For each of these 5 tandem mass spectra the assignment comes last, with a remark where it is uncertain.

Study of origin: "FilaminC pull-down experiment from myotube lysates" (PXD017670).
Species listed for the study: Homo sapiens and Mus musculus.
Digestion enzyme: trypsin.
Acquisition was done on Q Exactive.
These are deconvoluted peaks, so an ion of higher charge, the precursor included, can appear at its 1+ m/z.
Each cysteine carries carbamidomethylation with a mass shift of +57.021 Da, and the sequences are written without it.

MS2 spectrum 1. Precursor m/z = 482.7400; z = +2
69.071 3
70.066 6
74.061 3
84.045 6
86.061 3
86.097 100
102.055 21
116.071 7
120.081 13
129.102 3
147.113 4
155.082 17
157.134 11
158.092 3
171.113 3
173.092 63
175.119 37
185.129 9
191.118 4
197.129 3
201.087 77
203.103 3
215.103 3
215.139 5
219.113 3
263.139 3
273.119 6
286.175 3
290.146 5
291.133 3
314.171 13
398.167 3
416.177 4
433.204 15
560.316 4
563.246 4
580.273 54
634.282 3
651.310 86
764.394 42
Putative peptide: AEIAFE[+14.0157]DR, 0.90
Formula: C42H65N11O15; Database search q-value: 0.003
Assignments:
m/z 175.12: y1
m/z 290.15: y2
m/z 433.20: y3
m/z 580.27: y4
m/z 651.31: y5
m/z 764.39: y6
m/z 201.09: b2
m/z 314.17: b3
m/z 158.09: y1-NH3
m/z 273.12: y2-NH3
m/z 416.18: y3-NH3
m/z 563.25: y4-NH3
m/z 634.28: y5-NH3
m/z 173.09: a2
m/z 286.18: a3
m/z 157.13: int IA-CO
m/z 185.13: int IA
m/z 191.12: int AF-CO
m/z 219.11: int AF
m/z 263.14: int FE[+14.0157]-CO
m/z 291.13: int FE[+14.0157]
m/z 84.05: Imm-E-H2O
m/z 86.10: Imm-L/I
m/z 102.06: Imm-E
m/z 120.08: Imm-F

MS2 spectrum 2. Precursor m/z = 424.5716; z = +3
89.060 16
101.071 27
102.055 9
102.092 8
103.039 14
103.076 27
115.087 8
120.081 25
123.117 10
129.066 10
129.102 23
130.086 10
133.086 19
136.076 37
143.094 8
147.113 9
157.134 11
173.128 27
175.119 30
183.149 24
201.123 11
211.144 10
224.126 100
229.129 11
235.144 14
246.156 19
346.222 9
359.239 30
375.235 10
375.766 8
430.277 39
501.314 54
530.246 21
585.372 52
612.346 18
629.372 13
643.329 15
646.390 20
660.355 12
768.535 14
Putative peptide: KEE[+14.0157]ELQAALAR, 0.30; KE[+14.0157]EELQAALAR, 0.30; KEEE[+14.0157]LQAALAR, 0.30
The site of the modification is ambiguous.
Assignments (first sequence):
m/z 175.12: y1
m/z 246.16: y2
m/z 359.24: y3
m/z 430.28: y4
m/z 501.31: y5
m/z 629.37: y6
m/z 530.25: b4
m/z 643.33: b5
m/z 229.13: y2-NH3
m/z 612.35: y6-NH3
m/z 101.07: Imm-Q
m/z 102.06: Imm-E

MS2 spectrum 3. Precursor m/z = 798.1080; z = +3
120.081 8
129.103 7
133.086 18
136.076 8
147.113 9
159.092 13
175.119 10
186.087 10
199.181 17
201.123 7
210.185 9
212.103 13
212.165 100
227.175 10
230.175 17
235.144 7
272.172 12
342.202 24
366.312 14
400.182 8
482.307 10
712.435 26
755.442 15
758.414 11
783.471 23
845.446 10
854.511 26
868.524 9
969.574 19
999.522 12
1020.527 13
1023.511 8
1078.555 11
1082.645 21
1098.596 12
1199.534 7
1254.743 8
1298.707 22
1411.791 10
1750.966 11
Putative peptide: TKNSPNPELLSLVQNLDEKPR, 0.90
Formula: C103H174N30O35; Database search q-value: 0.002; Specificity: one end was not made by the enzyme
Assignments:
m/z 175.12: y1
m/z 272.17: y2
m/z 999.52: y8
m/z 1098.60: y9
m/z 1298.71: y11
m/z 1411.79: y12
m/z 1750.97: y15

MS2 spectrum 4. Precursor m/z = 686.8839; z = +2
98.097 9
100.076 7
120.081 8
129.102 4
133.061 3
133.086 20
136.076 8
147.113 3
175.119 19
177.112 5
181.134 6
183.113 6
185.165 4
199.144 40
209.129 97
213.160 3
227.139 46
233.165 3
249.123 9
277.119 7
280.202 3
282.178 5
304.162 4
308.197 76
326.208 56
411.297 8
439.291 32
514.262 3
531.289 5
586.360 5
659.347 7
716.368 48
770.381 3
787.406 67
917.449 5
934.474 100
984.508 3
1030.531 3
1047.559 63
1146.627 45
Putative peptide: [+26.0157]-VTVLFAGQNIER, 0.85; none of these, 0.15
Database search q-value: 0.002
Assignments:
m/z 175.12: y1
m/z 304.16: y2
m/z 531.29: y4
m/z 659.35: y5
m/z 716.37: y6
m/z 787.41: y7
m/z 934.47: y8
m/z 1047.56: y9
m/z 1146.63: y10
m/z 227.14: b2
m/z 326.21: b3
m/z 439.29: b4
m/z 586.36: b5
m/z 514.26: y4-NH3
m/z 770.38: y7-NH3
m/z 917.45: y8-NH3
m/z 1030.53: y9-NH3
m/z 209.13: b2-H2O
m/z 308.20: b3-H2O
m/z 98.10: a1
m/z 199.14: a2
m/z 411.30: a4
m/z 185.17: int VL-CO
m/z 213.16: int VL
m/z 120.08: Imm-F

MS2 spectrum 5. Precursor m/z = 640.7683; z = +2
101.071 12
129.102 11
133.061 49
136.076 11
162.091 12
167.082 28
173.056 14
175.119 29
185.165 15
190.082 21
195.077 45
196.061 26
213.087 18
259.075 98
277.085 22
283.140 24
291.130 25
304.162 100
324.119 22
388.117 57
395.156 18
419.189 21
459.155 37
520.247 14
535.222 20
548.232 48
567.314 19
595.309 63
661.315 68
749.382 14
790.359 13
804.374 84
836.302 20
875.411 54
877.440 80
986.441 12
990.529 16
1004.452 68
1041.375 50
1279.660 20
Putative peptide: EM[+15.9949]EAE[+14.0157]LEDER, 0.90
Formula: C50H81N13O24S; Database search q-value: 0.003
Assignments:
m/z 175.12: y1
m/z 304.16: y2
m/z 419.19: y3
m/z 548.23: y4
m/z 661.32: y5
m/z 804.37: y6
m/z 875.41: y7
m/z 1004.45: y8
m/z 277.09: b2
m/z 986.44: y8-H2O
m/z 213.09: b2-CH4SO
m/z 259.08: b2-H2O
m/z 388.12: b3-H2O
m/z 459.16: b4-H2O